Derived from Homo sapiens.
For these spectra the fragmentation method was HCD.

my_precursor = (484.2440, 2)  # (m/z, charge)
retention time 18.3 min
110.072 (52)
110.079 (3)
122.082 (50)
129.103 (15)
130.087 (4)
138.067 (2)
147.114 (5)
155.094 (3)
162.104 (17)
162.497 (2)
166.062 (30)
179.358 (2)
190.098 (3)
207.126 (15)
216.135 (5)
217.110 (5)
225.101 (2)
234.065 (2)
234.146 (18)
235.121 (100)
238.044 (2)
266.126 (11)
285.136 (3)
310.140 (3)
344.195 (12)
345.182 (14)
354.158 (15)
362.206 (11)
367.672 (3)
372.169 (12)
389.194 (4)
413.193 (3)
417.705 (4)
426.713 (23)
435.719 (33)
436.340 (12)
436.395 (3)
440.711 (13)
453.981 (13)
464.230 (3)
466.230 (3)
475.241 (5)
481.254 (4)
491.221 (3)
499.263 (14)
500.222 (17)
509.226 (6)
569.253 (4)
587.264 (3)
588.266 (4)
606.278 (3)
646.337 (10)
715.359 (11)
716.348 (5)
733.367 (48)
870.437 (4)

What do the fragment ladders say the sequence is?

The precursor at m/z 484.2440 with charge 2+ has a neutral mass of 966.473 Da.

Series: y; read from: C-terminus; start: water plus a proton (19.018):
y1 147.114: +128.096 = K
y2 234.146: +87.032 = S
y3 362.206: +128.060 = Q
y4 499.263: +137.057 = H
y5 646.337: +147.074 = F
y6 733.367: +87.030 = S
y7 870.437: +137.070 = H
The last y ion falls 97.04 short of MH+, which corresponds to P

Start at 1.007 (a proton) and follow the b series from the N-terminus:
b2 235.121: +234.114 = maybe A + Y, or F + S, or H + P; order not shown
b ion 606.278: +371.157 = residues not identified by this step
The whole peptide (MH+ - H2O) lies 343.19 above the last b ion, matching residues not identified by this step

The assignment is PHSFHQSK, and calculation gives its mass as 966.467 Da.

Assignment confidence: 0.99
Fragment ions:
235.121  b2
110.072  imm H
733.367  y6
435.719  y7(2+)
426.713  y7-H2O(2+)
234.146  y2
354.158  internal-HSF-H2O
129.103  y1-H2O
207.126  a2
499.263  y4
345.182  y3-NH3
344.195  y3-H2O
372.169  internal-HSF
715.359  y6-H2O
362.206  y3
266.126  internal-HQ
646.337  y5
509.226  internal-HSFH
217.110  b2-H2O
475.241  precursor-H2O(2+)
216.135  y2-H2O
716.348  y6-NH3
147.114  y1
481.254  y4-H2O
870.437  y7
588.266  b5-H2O
130.087  y1-NH3
285.136  internal-FH
413.193  internal-FHQ
367.672  b6(2+)
606.278  b5
225.101  internal-HS